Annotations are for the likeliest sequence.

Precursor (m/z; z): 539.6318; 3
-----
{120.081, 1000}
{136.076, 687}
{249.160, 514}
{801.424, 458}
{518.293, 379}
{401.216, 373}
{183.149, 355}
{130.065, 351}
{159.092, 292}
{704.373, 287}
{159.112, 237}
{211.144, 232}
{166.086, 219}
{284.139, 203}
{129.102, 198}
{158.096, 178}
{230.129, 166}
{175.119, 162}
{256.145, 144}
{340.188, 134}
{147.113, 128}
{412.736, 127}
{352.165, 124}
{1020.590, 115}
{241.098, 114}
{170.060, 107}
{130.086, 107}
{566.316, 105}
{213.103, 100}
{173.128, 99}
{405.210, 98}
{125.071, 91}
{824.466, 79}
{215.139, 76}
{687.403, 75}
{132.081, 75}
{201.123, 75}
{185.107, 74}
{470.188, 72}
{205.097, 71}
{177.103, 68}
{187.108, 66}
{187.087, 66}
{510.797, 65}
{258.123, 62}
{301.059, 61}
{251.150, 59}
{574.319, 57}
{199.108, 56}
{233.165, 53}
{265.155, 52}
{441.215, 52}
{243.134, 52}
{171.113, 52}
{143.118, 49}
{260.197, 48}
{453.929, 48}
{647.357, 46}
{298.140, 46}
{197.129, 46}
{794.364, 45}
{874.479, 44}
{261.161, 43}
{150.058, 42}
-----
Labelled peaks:
129.102,y1-18
130.086,y1-17
147.113,y1
159.092,imm(W)
230.129,a2
258.123,b2
260.197,y2
412.736,y7^2
453.929,y12^3
510.797,y9^2
566.316,y10-18^2
574.319,y5
687.403,y6
824.466,y7
1020.590,y9
Call: WAPLEPVHLAENLK - 0.90
PTMs: none
Formula: C76H117N19O20
Error: +0.8 ppm
Organism: Mus musculus
Precursor neutral mass: 1615.874 Da
Cleavage: one end was not made by the enzyme
Order taken from the database: W1-A2, P3-E5, P6-V7, A10-N12

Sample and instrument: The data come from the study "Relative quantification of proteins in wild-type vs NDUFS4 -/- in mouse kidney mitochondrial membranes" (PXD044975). Sample: Mus musculus. Sample details: material: kidney mitochondrial membranes; genotype: Ndufs4 knockout (-/-); health: Leigh syndrome model; time: age 4-5 weeks. Proteins were cut into peptides with trypsin. The fragmentation method was HCD, and the measurements were made on Q Exactive HF.